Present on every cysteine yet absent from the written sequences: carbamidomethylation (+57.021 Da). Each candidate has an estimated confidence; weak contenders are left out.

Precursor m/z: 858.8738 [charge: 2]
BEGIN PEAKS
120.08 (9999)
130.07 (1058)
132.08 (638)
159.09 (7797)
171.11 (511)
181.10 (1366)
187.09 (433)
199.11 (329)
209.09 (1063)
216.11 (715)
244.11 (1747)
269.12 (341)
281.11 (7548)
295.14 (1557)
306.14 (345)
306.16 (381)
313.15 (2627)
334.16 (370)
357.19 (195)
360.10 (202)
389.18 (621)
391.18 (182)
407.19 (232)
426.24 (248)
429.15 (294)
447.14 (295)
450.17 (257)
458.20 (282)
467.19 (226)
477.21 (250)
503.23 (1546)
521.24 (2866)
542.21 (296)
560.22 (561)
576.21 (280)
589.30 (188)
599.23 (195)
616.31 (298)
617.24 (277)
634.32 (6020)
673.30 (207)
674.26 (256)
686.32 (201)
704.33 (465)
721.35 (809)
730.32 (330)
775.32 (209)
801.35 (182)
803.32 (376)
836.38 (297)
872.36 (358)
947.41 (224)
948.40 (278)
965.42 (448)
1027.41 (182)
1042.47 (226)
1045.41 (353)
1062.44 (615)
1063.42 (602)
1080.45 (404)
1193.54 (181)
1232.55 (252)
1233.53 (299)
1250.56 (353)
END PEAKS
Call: [Gln->pyro-Glu]-QPPTNLSDEDIGWFD
Conf.: 99%
Theoretical neutral mass: 1715.7315 Da; Precursor mass error: +0.9 ppm; Cleavages seen: 12 of 14; Protein match: Slr0111 protein (slr0111, Q55887)
Annotated peaks: y2 281.11, y3 467.19, b2 209.09, b3 306.14, b4 407.19, b5 521.24, b6 634.32, b7 721.35, b8 836.38, b9 965.42, b10 1080.45, b11 1193.54, b12 1250.56, b4-18 389.18, b5-18 503.23, b6-18 616.31, b7-17 704.33, b9-18 947.41, b9-17 948.40, b10-18 1062.44, b10-17 1063.42, b12-18 1232.55, b12-17 1233.53, a2 181.10, internal IG 171.11, internal PT 199.11, internal GW-28 216.11, internal GW 244.11, internal PTN-18 295.14, internal WF-28 306.16, internal PTN 313.15, internal WF 334.16, internal IGW 357.19, internal DED 360.10, internal GWF 391.18, internal PTNL 426.24, internal SDED 447.14, imm(F) 120.08, imm(W) 159.09

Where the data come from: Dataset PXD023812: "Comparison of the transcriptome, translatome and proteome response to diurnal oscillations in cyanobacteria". Sample species: Synechocystis sp. PCC 6803 substr. GT-I. The sample: strain: PCC 6803 substrain GT-I; material: cells; medium: BG-11; setting: turbidostat photobioreactor, artificial day-night light regime, 7% CO2. The protease here was trypsin. Fragment spectra were generated by HCD and measured on Q Exactive HF.